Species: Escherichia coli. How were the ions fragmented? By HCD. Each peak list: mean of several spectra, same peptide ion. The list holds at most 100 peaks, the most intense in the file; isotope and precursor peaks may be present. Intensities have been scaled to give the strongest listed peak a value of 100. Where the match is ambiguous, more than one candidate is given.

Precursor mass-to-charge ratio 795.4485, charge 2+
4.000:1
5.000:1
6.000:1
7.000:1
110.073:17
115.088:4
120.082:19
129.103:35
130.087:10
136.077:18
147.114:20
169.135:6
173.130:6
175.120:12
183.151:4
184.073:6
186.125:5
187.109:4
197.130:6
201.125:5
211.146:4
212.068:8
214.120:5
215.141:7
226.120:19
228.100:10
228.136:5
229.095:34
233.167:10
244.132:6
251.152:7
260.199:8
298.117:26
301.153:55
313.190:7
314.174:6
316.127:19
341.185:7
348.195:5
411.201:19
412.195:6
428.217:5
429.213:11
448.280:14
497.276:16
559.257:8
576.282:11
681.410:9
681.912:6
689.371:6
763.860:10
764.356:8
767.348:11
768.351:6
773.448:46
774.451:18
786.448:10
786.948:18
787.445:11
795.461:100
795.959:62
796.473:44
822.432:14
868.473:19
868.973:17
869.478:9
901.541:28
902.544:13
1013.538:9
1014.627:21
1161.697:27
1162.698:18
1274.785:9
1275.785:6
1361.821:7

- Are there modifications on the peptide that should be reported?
  The answer is no.

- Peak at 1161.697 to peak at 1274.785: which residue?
  The gap equals 113.088 and corresponds to leucine or isoleucine (L/I), which has a residue mass of 113.084.

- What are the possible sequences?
  NNSLFIKPLDSTLK [confident, 99%]

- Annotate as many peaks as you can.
  120.082 = imm. F | 129.103 = y1-18 | 130.087 = y1-17 | 147.114 = y1 | 173.130 = internal SL-28 | 183.151 = internal PL-28 | 197.130 = internal TL-18 | 201.125 = internal SL | 211.146 = internal PL | 212.068 = b2-17 | 215.141 = internal TL | 229.095 = b2 | 260.199 = y2 | 298.117 = b3-18 | 316.127 = b3 | 348.195 = internal SLF | 411.201 = b4-18 | 429.213 = b4 | 448.280 = y4 | 559.257 = b5-17 | 576.282 = b5 | 681.410 = y12(2+) | 681.912 = y12(2+) isotope | 689.371 = b6 | 773.448 = y7 | 774.451 = y7 isotope | 786.448 = p-18(2+) | 786.948 = p-17(2+) | 787.445 = p-17(2+) isotope | 795.461 = p(2+) | 795.959 = p(2+) isotope | 796.473 = p(2+) 2nd isotope | 901.541 = y8 | 902.544 = y8 isotope | 1014.627 = y9 | 1161.697 = y10 | 1162.698 = y10 isotope | 1274.785 = y11 | 1275.785 = y11 isotope | 1361.821 = y12

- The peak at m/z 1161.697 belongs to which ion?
  The ion y10 accounts for m/z 1161.697: the last 10 residues (FIKPLDSTLK), charge 1+.

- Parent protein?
  Intermembrane phospholipid transporter YhdP (yhdP, P46474), residues 686 to 699.